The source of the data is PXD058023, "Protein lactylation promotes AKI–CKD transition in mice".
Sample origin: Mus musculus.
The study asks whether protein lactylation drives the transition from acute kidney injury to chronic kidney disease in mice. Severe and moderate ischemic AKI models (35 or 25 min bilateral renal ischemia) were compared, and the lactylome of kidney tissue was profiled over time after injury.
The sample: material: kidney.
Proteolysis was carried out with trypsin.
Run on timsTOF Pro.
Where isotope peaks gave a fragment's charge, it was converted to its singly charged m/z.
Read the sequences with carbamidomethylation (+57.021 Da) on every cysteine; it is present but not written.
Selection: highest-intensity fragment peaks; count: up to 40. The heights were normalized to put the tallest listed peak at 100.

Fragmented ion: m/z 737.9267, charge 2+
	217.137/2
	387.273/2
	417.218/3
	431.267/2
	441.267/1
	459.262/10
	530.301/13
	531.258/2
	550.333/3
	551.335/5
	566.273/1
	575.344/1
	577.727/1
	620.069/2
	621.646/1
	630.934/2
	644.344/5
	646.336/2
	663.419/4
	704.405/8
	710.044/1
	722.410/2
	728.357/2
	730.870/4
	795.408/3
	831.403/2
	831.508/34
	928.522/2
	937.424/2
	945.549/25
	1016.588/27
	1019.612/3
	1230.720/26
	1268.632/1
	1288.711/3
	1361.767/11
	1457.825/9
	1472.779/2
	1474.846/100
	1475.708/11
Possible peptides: {"IMK[hydroxyisobutyryl]ANPALYVLR": "90%"}
Molecular formula: C68H115N17O17S
Matched intensity: 80%
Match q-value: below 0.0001
Observed mass: 1473.839 Da
Stretches of unproven order: P6-A7, V10-R12
Peaks accounted for: 217.14 = a2, 387.27 = y3, 417.22 = int MK[hydroxyisobutyryl]A, 431.27 = a3, 459.26 = b3, 530.30 = b4, 531.26 = int MK[hydroxyisobutyryl]AN, 550.33 = y4, 644.34 = b5, 663.42 = y5, 795.41 = b7-NH3, 831.51 = y7, 928.52 = y8-NH3, 945.55 = y8, 1016.59 = y9, 1230.72 = y10, 1361.77 = y11, 1474.85 = parent